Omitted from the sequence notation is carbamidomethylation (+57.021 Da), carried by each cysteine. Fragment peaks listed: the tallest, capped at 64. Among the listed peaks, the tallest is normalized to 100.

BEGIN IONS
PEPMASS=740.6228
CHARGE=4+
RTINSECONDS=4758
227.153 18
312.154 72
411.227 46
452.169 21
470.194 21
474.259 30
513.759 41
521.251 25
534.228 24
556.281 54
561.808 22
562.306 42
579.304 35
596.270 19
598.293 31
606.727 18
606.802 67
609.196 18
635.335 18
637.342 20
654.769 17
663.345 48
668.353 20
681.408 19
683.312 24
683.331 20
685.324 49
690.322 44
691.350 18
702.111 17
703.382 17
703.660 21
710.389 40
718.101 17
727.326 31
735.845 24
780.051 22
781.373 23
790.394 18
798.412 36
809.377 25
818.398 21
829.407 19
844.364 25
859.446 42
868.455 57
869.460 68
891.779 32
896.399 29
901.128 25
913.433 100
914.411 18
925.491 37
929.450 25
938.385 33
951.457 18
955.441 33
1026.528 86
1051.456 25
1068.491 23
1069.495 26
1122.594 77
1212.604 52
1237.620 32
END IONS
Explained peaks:
556.28 y5
685.32 y6
798.41 y7
913.43 y8
1026.53 y9
513.76 y9²⁺
1212.60 y10
606.80 y10²⁺
663.35 y11²⁺
868.46 y15²⁺
579.30 y15³⁺
598.29 y10-NH3²⁺
859.45 y15-H2O²⁺
809.38 b15-NH3²⁺
312.15 internal PVD
710.39 internal PVDVIW
Proposed sequence: GVNNGFEQHQIPVDVIWLDIEHTNGK
Est. probability: 0.90
Competing matches: -
Modifications: none
Elemental formula: C132H199N37O41
Monoisotopic mass: 2958.4624 Da
Mass error: -0.1 ppm
Intensity explained: 40%
Bond coverage: 8 of 25
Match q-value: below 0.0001
Measured neutral mass: 2958.462 Da
Residues whose order the peaks leave open: G1-I11, P12-V15, H22-K26

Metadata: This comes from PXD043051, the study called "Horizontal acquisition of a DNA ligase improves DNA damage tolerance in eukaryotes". Biological source: Adineta vaga. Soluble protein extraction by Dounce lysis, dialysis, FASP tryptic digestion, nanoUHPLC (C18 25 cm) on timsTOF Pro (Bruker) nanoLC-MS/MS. The sample: material: whole animal soluble protein extract. Protein digestion was performed with trypsin. MS/MS acquired on timsTOF Pro.